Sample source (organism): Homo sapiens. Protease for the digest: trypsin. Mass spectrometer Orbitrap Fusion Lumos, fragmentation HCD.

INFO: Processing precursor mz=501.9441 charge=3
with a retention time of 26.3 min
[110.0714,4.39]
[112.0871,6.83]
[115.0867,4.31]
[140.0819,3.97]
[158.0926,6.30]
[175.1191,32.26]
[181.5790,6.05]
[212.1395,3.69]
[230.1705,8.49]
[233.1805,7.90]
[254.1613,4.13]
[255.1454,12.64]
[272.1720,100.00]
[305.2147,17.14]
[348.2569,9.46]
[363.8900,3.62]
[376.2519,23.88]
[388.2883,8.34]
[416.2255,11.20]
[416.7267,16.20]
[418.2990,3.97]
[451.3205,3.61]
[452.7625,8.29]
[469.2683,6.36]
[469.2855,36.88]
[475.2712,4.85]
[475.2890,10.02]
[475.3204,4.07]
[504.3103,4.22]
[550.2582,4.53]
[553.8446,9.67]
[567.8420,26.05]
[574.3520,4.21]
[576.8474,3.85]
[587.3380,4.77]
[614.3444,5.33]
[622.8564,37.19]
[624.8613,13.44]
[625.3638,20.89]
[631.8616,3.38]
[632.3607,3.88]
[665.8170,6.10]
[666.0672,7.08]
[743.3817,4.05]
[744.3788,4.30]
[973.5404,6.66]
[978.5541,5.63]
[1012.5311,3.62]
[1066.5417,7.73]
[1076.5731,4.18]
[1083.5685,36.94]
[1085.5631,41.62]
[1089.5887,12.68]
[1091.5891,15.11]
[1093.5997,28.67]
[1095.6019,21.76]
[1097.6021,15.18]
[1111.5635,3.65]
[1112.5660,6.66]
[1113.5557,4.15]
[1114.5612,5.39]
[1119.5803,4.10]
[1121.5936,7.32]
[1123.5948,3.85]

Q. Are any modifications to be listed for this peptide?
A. Yes, report a TMTpro tag on the N-terminus, a TMTpro tag on K3 and phosphorylation on S4.

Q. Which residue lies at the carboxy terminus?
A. Arginine, i.e. R.

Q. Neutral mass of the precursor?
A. 1502.810 Da, where the mass equals 3 times (m/z − 1.00728).

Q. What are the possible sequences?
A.
- [TMTpro]-AQK[TMTpro]S[Phospho]EPR [secure, 99%]

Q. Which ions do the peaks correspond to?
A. 175.1191: y(1); 272.1720: y(2); 376.2519: b(1); 504.3103: b(2); 158.0926: y(1)-NH3; 254.1613: y(2)-H2O; 255.1454: y(2)-NH3; 1111.5635: y(6)-NH3; 567.8420: b(5)-H3PO4++; 348.2569: a(1); 469.2855: prec-H3PO4+++; 112.0871: immonium R-NH3; 305.2147: tag ion

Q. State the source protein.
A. RNA-binding motif protein, X-linked 2 (RBMX2, Q9Y388), residues 213 to 219.